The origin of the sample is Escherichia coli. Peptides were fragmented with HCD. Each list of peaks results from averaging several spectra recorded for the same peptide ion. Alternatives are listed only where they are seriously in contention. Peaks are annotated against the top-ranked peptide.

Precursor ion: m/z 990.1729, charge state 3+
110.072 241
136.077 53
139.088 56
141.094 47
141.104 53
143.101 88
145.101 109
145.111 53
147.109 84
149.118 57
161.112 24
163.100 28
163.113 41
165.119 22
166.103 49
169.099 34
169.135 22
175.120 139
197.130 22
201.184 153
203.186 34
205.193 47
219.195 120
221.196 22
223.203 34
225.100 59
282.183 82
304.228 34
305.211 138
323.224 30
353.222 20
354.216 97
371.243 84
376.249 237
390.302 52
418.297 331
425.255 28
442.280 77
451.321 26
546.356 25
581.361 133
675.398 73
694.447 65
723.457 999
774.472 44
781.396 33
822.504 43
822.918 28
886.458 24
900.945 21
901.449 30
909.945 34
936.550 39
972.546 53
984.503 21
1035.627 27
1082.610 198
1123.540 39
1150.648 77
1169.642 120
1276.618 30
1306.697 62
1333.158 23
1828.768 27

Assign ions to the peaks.
- y1, 175.120
- y3, 371.243
- y4, 442.280
- y7, 723.457
- y10, 1082.610
- y11, 1169.642
- y12, 1306.697
- y16^2+, 909.945
- b1, 418.297
- b2, 581.361
- b3, 694.447
- b4, 822.504
- b5, 936.550
- b6, 1035.627
- b7, 1150.648
- b10^2+, 781.396
- b16^2+, 1123.540
- y3-NH3, 354.216
- y4-NH3, 425.255
- y16-H2O^2+, 900.945
- b11-H2O^2+, 822.918
- a1, 390.302
- p-NH3^3+, 984.503
- internal PA-CO, 141.104
- internal PA, 169.099
- internal PV-CO, 169.135
- internal PV, 197.130
- internal HS, 225.100
- internal PAI, 282.183
- internal PAIA, 353.222
- immonium H, 110.072
- immonium Y, 136.077
- tag ion, 305.211
- y16-H2O^2+ isotope, 901.449

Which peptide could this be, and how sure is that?
[iTRAQ8plex]-IYIQNVDHC[Carbamidomethyl]NTHSPFDPAIAPVR (firm, 99%)

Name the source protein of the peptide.
Ribonucleoside-diphosphate reductase 1 subunit alpha (nrdA, P00452), residues 412 to 434.

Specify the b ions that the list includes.
b1, b2, b3, b4, b5, b6, b7, b10 and b16.

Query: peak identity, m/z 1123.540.
m/z 1123.540 is due to b16^2+, that is, the first 16 residues (IYIQNVDHCNTHSPFD), charge 2+.